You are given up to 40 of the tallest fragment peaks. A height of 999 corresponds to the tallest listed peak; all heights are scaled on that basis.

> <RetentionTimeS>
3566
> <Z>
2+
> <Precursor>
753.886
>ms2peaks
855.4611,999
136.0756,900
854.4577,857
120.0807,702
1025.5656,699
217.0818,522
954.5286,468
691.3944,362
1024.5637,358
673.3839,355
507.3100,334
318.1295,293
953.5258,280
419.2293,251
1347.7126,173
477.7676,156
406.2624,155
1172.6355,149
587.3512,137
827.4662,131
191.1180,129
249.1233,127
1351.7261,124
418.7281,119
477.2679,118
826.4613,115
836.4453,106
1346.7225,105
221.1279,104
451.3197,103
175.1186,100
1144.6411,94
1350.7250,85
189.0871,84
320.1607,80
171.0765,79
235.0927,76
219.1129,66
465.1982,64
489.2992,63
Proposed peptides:
1. [TMTpro]-TTPSYVAFTDT (prob. 0.99)
Elemental formula: C62[13C]7H104N12[15N]2O23 | Calculated monoisotopic mass: 1505.7574 Da | Intensity explained: 62% | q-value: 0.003 | Order taken from the database: P3-S4, F8-T9, D10-T11
Peak identities:
imm F: 120.0807
imm Y: 136.0756
int(AF-CO): 191.1180
y2-H2O: 217.0818
int(AF): 219.1129
int(FT-CO): 221.1279
y2: 235.0927
int(FT): 249.1233
y3-H2O: 318.1295
int(AFT): 320.1607
b1: 406.2624
int(VAFT): 419.2293
y4-H2O: 465.1982
b2-H2O: 489.2992
b2: 507.3100
b4-H2O: 673.3839
b4: 691.3944
a5: 826.4613
b5-H2O: 836.4453
b5: 854.4577
b6: 953.5258
b7: 1024.5637

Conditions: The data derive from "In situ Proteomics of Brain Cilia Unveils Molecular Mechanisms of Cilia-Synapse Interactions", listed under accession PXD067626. This one is from Mus musculus. Sample details: extract: streptavidin-enriched biotinylated proteins; fraction: fraction 4. The proteins underwent trypsin digestion. MS/MS fragmentation: HCD.